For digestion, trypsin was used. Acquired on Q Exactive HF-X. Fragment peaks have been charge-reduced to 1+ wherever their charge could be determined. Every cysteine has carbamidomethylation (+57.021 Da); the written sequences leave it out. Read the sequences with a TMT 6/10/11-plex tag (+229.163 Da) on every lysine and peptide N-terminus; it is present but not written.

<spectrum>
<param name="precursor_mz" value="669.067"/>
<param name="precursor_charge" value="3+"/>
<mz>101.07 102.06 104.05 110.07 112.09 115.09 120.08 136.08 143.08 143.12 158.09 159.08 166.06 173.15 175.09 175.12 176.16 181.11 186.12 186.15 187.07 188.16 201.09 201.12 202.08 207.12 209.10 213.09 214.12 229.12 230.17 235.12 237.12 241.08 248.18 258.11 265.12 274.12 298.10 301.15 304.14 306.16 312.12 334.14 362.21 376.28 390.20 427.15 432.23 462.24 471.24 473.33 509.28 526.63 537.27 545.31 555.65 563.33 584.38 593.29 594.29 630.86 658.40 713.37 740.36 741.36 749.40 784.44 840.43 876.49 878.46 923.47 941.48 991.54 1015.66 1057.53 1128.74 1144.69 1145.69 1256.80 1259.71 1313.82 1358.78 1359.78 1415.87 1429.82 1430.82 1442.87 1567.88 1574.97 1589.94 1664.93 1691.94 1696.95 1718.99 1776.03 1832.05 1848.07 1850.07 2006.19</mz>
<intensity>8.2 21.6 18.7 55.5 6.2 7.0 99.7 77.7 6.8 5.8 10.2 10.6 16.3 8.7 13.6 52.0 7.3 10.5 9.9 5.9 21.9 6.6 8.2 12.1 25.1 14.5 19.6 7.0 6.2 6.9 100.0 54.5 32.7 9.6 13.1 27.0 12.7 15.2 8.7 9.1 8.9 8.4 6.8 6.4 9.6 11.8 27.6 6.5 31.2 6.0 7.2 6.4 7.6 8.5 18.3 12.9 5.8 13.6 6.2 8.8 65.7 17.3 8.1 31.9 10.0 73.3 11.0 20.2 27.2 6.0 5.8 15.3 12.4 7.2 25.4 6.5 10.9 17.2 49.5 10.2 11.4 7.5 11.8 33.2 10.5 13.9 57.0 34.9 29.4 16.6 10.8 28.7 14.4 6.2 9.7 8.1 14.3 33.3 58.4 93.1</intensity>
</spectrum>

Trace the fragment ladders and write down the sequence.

Precursor m/z 669.067 at 3+ works out to 2004.179 Da neutral mass.

y series, read from the C-terminus, starting from water plus a proton (19.018):
y1 175.12: +156.10 = R
y(n) 563.33: +388.21 = an open gap
y(n) 749.40: +186.07 = possibly W, or A + D, or E + G (order not shown)
Mass difference, last y ion to MH+: 1255.79 = an open gap

b fragments, read from the N-terminus, starting with one proton (1.007):
b2 432.23: +431.22 = possibly A + M, or D + S, after taking off the terminal +229.16 (order not shown)
b3 545.31: +113.08 = L/I
b4 658.40: +113.09 = L/I
b5 1015.66: +357.26 = K(+229.16)
b6 1128.74: +113.08 = L/I
b7 1256.80: +128.06 = Q
b8 1313.82: +57.02 = G
b9 1442.87: +129.05 = E
b10 1589.94: +147.07 = F
Final b -> MH+ less water: 397.24 = an open gap

b 1589.94 plus y 175.12 differs from the neutral mass plus two protons by 241.13 = possibly L/I + Q (order not shown)

That gives [431.22]LLKLQGEF[241.13]R; these steps do not settle the rest. I and L are not distinguished.

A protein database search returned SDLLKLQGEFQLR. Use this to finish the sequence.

431.22 = (+229.16)-SD (calculated 431.222)
241.13 = QL (calculated 241.143)
The peptide's calculated mass is 2004.177 Da.

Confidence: almost certain
Fragment assignments:
101.07 immonium Q
102.06 immonium E
112.09 immonium R-NH3
120.08 immonium F
158.09 y1-NH3
175.12 y1
230.17 whole tag
432.23 b2
545.31 b3
563.33 y4
658.40 b4
749.40 y6
1015.66 b5
1128.74 b6
1256.80 b7
1313.82 b8
1442.87 b9
1589.94 b10